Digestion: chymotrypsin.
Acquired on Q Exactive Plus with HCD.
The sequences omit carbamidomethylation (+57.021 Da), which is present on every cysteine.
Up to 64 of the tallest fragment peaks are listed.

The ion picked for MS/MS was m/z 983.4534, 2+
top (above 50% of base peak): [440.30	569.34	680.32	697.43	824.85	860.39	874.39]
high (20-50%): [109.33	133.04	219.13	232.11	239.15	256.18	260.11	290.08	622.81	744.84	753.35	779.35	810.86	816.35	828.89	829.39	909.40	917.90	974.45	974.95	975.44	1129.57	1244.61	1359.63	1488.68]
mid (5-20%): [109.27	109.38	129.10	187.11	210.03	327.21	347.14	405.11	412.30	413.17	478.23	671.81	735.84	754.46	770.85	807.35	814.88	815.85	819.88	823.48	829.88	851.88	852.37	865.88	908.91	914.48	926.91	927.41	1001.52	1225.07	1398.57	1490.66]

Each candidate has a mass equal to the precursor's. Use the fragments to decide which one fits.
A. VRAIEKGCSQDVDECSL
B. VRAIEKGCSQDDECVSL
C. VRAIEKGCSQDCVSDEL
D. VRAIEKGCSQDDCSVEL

Option B. Matching the b and y ions to the spectrum gives 14 for A, 20 for B, 12 for C and 14 for D.

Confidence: 99%
Peak identities: 133.04 (immonium C(cam)); 187.11 (int. VS); 219.13 (y2); 232.11 (int. CV-CO); 239.15 (b2-NH3); 256.18 (b2); 260.11 (int. CV); 290.08 (int. EC); 327.21 (b3); 347.14 (int. CVS); 405.11 (int. DEC); 412.30 (a4); 440.30 (b4); 478.23 (y4); 569.34 (b5); 622.81 (b11++); 671.81 (b12-NH3++); 680.32 (b12++); 697.43 (b6); 735.84 (b13-H2O++); 744.84 (b13++); 754.46 (b7); 815.85 (b14-H2O++); 816.35 (b14-NH3++); 824.85 (b14++); 865.88 (b15-NH3++); 874.39 (b15++); 908.91 (b16-H2O++); 909.40 (b16-H2O++ isotope); 914.48 (b8); 917.90 (b16++); 974.45 (precursor-H2O++); 974.95 (precursor-NH3++); 1001.52 (b9); 1129.57 (b10); 1244.61 (b11); 1359.63 (b12); 1488.68 (b13)